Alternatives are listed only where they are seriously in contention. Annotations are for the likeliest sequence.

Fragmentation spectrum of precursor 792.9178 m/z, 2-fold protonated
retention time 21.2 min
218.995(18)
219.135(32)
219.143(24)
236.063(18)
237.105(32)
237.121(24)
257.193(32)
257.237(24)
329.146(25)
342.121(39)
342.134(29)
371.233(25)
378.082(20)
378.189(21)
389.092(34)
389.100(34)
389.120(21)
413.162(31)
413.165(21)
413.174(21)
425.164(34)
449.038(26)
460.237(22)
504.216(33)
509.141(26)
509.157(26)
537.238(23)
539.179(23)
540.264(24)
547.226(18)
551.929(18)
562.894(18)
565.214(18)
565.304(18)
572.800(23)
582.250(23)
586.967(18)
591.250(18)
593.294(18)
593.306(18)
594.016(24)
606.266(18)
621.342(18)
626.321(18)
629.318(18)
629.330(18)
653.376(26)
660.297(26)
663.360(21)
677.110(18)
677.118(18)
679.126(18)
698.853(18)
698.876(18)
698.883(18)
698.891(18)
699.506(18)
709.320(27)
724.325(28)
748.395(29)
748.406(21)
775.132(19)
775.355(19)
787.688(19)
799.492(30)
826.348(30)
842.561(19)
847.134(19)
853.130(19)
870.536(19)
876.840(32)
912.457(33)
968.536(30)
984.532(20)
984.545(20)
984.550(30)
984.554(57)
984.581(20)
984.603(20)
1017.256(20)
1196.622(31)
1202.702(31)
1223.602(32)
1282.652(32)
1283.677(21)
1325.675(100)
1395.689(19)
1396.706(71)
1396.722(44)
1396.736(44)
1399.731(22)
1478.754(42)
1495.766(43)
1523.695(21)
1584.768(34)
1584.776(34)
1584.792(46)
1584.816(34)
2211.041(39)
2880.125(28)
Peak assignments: b(12) (1325.675), b(13) (1396.706), b(14) (1495.766), b(14)-NH3 (1478.754), precursor (1584.816), y(5) (504.216), b(11) (1196.622), b(14)^2 (748.395), b(6)-NH3 (653.376), y(13) (1399.731), b(12)^2 (663.360), b(9) (984.545), b(13)^2 (698.853)
Likeliest peptide: GKELNKSINPDEAVA, 99%
Mods: none
Monoisotopic mass: 1583.8155 Da
Error: +3.5 ppm
Backbone bonds with an ion: 7 of 14
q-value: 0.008
Residues whose order the peaks leave open: G1-K2, E3-N9

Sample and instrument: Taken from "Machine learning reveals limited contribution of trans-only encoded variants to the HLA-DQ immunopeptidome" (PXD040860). The specimen is from Homo sapiens. The sample: run type: fraction series; strain: IHW09060; material: HLA-homozygous B lymphoblastoid cells; medium: RPMI with 15% fetal bovine serum and sodium pyruvate; extract: HLA-DQ-bound peptides (SPVL3 antibody affinity eluate); fraction: RP-HPLC fraction 17. Digestion enzyme: none used. These spectra were measured on TripleTOF 5600.